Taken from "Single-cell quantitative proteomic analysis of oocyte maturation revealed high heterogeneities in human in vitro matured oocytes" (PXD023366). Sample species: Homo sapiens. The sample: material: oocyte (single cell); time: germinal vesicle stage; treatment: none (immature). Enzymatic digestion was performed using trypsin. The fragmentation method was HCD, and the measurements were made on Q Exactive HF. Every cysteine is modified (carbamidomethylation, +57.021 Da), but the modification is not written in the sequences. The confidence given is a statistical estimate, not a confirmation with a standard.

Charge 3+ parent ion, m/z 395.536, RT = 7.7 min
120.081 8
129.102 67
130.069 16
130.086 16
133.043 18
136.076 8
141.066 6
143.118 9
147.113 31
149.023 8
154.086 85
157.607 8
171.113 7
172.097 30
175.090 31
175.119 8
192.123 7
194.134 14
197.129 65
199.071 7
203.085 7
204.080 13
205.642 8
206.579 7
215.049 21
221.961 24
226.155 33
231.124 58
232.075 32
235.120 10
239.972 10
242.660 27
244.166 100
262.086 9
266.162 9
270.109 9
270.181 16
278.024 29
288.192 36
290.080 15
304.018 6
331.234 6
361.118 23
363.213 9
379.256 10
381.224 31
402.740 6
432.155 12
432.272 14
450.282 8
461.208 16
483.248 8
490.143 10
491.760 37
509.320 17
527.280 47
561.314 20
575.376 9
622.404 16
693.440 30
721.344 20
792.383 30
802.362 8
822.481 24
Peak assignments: y1 +K = 147.113; y2 +P = 244.166; y3 +H = 381.224; y4 +K = 509.320; y5 +L = 622.404; y6 +A = 693.440; y7 +E = 822.481; y8²⁺ +C = 491.760; y9²⁺ +A = 527.280; b2 +MA = 203.085; y1-H2O = 129.102; y1-NH3 = 130.086; y2-H2O = 226.155; y3-H2O = 363.213; y7-H2O²⁺ = 402.740; y8-NH3²⁺ = 483.248; a2 = 175.090; internal-ACE = 361.118; internal-ACEA = 432.155; internal-ALKH = 450.282; immonium C(cam) = 133.043
First choice: MACEALKHPK
How sure: almost certain
Modified residues: only the fixed ones
Formula: C50H85N15O14S2
Backbone bonds with an ion: 9 of 9
Protein match: NACHT, LRR and PYD domains-containing protein 5 (NLRP5, P59047)
Location: 856-865
Species: Homo sapiens
Neutral mass: 1183.586 Da
Residues whose order the peaks leave open: none